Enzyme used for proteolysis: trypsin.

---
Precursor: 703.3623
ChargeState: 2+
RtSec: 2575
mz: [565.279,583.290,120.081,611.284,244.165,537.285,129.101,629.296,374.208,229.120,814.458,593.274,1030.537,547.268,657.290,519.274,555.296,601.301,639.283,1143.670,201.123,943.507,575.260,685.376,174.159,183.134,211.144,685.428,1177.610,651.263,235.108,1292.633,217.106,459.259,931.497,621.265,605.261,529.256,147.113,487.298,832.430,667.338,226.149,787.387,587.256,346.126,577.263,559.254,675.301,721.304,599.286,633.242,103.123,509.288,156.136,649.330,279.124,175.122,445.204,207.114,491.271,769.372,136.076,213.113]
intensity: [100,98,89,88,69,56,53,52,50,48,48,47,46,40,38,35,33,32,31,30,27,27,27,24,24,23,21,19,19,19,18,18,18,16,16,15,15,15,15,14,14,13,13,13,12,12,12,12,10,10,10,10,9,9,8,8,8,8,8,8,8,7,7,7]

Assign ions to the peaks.
120.081 imm(F); 129.101 y1-H2O; 147.113 y1; 201.123 a2; 229.120 b2; 244.165 y2; 346.126 int. SEE; 445.204 b4-H2O; 685.428 y6; 721.304 b6; 814.458 y7; 943.507 y8; 1030.537 y9; 1177.610 y10; 1292.633 y11

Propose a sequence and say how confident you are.
IDFSEEITQVPK
Chance of being right: 0.99

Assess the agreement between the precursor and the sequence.
Calc. m/z 703.3641, error -2.6 ppm.

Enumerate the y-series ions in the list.
y1, y2, y6, y7, y8, y9, y10 and y11.

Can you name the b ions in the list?
b2 and b6.